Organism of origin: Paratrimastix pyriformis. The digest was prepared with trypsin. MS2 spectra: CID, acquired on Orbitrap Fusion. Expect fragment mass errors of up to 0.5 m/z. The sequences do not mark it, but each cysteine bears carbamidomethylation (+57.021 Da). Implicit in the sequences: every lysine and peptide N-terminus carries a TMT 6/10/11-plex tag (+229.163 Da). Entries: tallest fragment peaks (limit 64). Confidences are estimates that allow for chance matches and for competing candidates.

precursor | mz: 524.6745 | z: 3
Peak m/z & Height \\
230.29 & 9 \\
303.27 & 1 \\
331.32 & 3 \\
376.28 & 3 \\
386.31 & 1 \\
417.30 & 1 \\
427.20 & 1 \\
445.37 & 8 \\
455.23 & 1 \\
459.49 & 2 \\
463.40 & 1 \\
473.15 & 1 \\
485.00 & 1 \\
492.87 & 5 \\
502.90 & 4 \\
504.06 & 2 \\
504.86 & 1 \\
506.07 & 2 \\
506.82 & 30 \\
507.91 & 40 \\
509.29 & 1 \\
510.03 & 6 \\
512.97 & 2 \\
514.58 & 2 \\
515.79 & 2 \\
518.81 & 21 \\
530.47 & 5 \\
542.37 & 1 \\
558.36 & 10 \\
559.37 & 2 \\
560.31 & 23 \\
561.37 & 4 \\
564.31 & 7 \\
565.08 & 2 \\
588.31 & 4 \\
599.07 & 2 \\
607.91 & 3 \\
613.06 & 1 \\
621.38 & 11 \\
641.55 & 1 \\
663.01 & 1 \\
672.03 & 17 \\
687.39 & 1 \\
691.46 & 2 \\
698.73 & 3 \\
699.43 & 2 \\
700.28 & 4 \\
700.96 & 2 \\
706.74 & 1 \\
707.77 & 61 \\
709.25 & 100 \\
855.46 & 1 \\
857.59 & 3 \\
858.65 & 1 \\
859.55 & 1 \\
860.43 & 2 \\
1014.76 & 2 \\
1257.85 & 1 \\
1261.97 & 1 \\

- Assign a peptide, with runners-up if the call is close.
  * TNLPKPSK	confident, 99%

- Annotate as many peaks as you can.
  b_1 (331.32) | y_1 (376.28) | b_5^2 (506.82) | y_5^2 (507.91) | p-H2O^3 (518.81) | a_3 (530.47) | b_3 (558.36) | b_3 13C (559.37) | y_3 (560.31) | y_3 13C (561.37) | y_6^2 (564.31) | b_7^2 (599.07) | y_7^2 (621.38)

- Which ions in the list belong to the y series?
  y1, y3, y5, y6 and y7.

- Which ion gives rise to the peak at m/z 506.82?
  m/z 506.82 is b_5^2: the first 5 residues (TNLPK), charge 2+.

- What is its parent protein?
  Nucleolar protein 56 (PAPYR_10545, A0ABQ8UBD6), residues 894 to 901.